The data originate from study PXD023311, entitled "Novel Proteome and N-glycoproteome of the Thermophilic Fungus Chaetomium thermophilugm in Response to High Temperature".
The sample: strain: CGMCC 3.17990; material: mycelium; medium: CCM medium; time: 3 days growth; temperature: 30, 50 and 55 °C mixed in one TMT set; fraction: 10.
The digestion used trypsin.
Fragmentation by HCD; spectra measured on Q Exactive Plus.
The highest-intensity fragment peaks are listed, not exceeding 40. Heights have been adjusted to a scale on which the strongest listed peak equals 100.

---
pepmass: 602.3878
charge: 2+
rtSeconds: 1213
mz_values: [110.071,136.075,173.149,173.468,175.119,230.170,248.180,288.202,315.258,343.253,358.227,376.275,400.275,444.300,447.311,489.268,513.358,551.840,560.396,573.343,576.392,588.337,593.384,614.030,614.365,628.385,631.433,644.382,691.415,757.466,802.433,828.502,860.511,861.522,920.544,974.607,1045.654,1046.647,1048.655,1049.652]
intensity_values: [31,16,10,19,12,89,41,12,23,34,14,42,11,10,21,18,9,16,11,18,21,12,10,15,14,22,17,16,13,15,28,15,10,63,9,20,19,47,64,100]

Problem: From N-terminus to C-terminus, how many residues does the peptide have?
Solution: Length: 7 residues.

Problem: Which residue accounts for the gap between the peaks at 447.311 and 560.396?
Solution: The gap amounts to 113.085; the matching residue is leucine or isoleucine (L/I) at residue mass 113.084.

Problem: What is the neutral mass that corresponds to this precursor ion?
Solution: 1202.761 Da; that is (m/z − 1.00728) times 2.

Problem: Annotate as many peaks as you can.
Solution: 376.275 y1, 447.311 y2, 560.396 y3, 631.433 y4, 861.522 y6, 343.253 b1, 444.300 b2, 573.343 b3, 644.382 b4, 757.466 b5, 828.502 b6, 315.258 a1, 593.384 precursor-H2O++, 230.170 cleaved tag

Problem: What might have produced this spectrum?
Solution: {"(+229.16)-ITEALAK(+229.16)": "very high"}